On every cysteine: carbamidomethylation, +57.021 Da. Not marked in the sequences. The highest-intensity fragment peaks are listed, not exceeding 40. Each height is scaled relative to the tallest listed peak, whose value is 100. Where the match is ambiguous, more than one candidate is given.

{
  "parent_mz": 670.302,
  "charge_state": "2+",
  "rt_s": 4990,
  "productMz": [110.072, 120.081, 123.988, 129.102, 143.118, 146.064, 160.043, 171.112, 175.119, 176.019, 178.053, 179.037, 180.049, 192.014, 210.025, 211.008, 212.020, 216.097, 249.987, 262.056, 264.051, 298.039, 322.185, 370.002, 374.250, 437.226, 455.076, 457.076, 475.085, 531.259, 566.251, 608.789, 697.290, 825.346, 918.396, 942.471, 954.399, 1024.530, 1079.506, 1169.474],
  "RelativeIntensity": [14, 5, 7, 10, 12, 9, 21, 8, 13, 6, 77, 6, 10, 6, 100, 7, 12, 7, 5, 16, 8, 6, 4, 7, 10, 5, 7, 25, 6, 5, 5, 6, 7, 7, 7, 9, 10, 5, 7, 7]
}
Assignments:
m/z 120.081: imm. F
m/z 143.118: a2+
m/z 171.112: b2+
m/z 175.119: y1+
m/z 322.185: y2+
m/z 566.251: y4+
m/z 697.290: y5+
m/z 825.346: y6+
m/z 954.399: y7+
m/z 1169.474: y9+
Suggested sequence: GISQEQMN(deam)EFR 95%
Monoisotopic mass: 1338.5874 Da; Backbone bonds with an ion: 7 of 10; Organism: Mus musculus; Observed mass: 1338.589 Da; Residues whose order the peaks leave open: G1-I2, S3-Q4, N8-E9

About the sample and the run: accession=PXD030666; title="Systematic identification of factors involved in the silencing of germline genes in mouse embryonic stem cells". Species: Mus musculus. The sample: material: embryonic stem cells; genotype: Usp7 knockout; treatment: anti-USP7 immunoprecipitation; extract: USP7 immunoprecipitate. Digestion: trypsin. The mass spectrometer used for acquisition was Q Exactive Plus.